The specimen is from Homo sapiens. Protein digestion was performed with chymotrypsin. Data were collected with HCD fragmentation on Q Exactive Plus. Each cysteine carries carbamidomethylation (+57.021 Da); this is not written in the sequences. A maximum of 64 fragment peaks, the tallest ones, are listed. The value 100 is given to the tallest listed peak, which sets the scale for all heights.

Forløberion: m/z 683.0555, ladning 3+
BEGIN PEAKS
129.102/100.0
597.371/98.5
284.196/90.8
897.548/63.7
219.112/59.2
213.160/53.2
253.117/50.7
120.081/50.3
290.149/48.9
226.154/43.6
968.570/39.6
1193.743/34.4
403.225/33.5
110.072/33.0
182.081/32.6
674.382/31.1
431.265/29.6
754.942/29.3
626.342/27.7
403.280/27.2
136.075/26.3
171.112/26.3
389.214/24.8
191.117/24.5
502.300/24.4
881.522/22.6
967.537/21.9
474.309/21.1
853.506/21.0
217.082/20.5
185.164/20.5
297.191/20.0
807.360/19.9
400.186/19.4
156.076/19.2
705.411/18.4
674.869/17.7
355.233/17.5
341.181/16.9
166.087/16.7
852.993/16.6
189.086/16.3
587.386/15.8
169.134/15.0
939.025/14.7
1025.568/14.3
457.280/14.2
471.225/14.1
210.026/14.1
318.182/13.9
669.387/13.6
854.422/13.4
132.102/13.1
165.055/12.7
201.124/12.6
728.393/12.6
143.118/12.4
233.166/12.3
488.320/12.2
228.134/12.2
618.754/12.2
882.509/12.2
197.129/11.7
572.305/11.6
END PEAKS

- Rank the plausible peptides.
  LGDGPVVTDPKAPNVVVTRL - 99%

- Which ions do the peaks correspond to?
  132.10: y1
488.32: y4
587.39: y5
897.55: y8
1193.74: y11
597.37: y11++
705.41: y13++
754.94: y14++
852.99: y16++
881.52: y17++
939.03: y18++
967.54: y19++
171.11: b2
854.42: b9
143.12: a2
297.19: internal PKA
341.18: internal DPK

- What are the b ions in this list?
  b2 and b9.